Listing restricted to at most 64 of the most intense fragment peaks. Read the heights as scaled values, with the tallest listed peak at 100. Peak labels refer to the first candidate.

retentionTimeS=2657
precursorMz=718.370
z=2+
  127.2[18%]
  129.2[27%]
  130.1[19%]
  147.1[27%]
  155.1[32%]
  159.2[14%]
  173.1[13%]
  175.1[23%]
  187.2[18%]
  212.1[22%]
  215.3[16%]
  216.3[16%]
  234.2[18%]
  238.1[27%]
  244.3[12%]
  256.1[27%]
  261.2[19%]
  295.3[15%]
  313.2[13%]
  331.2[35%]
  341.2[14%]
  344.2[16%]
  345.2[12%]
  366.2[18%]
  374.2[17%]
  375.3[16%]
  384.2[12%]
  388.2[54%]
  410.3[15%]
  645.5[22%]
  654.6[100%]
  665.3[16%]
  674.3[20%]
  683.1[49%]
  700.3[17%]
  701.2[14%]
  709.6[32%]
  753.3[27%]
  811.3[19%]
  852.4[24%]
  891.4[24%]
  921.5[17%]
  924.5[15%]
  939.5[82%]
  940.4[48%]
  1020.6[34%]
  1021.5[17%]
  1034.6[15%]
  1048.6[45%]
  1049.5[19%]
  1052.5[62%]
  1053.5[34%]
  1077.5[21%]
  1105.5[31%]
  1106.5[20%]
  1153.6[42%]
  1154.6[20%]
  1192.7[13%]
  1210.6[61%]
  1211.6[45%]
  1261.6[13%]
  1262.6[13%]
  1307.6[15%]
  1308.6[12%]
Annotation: b(2) or y(1)-H2O = 129.2, y(1) = 147.1, y(2) = 234.2, y(3)-H2O = 313.2, y(3) = 331.2, b(5)-H2O = 366.2, b(5) = 384.2, y(4) = 388.2, y(13)^2 = 654.6, b(8)-H2O = 665.3, y(14)^2 = 683.1, prec-H2O^2 = 709.6, y(7) = 753.3, y(8) = 852.4, y(9) = 939.5, y(9) M+1 = 940.4, b(11) = 1048.6, b(11) M+1 = 1049.5, y(10) = 1052.5, y(10) M+1 = 1053.5, b(12) = 1105.5, b(12) M+1 = 1106.5, y(11) = 1153.6, y(11) M+1 = 1154.6, y(12) = 1210.6, y(12) M+1 = 1211.6, a(14) = 1261.6, y(13) = 1307.6, y(13) M+1 = 1308.6
Match: AGPGTLSVTIEGPSK with a sodium ion in place of a proton (+21.982 Da) (unlocalised) (0.90)
Protein: Filamin-B (FLNB, O75369)
Protein positions: 2412-2426
Organism: Homo sapiens

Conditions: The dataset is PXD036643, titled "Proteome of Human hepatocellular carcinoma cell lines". This sample is of Homo sapiens origin. Protein digestion was performed with trypsin. Run on Q Exactive HF, fragmented with HCD. The fragment scans are low resolution (about ±0.5 m/z).